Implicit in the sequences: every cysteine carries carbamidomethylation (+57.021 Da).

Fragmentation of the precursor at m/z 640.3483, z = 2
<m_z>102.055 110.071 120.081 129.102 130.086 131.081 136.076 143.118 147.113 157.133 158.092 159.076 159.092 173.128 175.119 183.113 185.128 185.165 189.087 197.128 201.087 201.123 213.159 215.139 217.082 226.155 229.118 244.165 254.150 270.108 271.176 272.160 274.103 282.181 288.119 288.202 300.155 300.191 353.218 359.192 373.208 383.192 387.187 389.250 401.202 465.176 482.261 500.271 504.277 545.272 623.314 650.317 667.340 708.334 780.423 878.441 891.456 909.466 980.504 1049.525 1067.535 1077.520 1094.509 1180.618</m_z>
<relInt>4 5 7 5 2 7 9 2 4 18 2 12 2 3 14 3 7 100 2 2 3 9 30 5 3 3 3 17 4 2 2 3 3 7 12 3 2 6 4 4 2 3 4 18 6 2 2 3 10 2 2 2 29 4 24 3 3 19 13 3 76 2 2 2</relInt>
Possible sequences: {"VISAEIYDTIR": "99%"}
PTMs: none; Calculated mass: 1278.6820 Da; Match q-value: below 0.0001; From protein: PYD and CARD domain containing (pycard, A0A8P4KMA8); Precursor neutral mass: 1278.682 Da
What each peak is:
mz,ion
175.119,y1
288.202,y2
389.250,y3
504.277,y4
667.340,y5
780.423,y6
909.466,y7
980.504,y8
1067.535,y9
1180.618,y10
213.159,b2
300.191,b3
500.271,b5
158.092,y1-17
271.176,y2-17
650.317,y5-17
1049.525,y9-18
282.181,b3-18
353.218,b4-18
482.261,b5-18
185.165,a2
131.081,internal-SA-28
159.076,internal-SA
173.128,internal-IS-28
183.113,internal-IS-18
189.087,internal-DT-28
197.128,internal-TI-18
201.087,internal-AE
201.123,internal-IS
215.139,internal-TI
217.082,internal-DT
254.150,internal-ISA-18
270.108,internal-SAE-18
272.160,internal-ISA
288.119,internal-SAE
401.202,internal-ISAE
102.055,immonium E
136.076,immonium Y

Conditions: The sample was prepared from Dicentrarchus labrax. Sample conditions: material: liver; time: 85 days of feeding. The enzyme used for digestion was trypsin. Spectrometer: Q Exactive.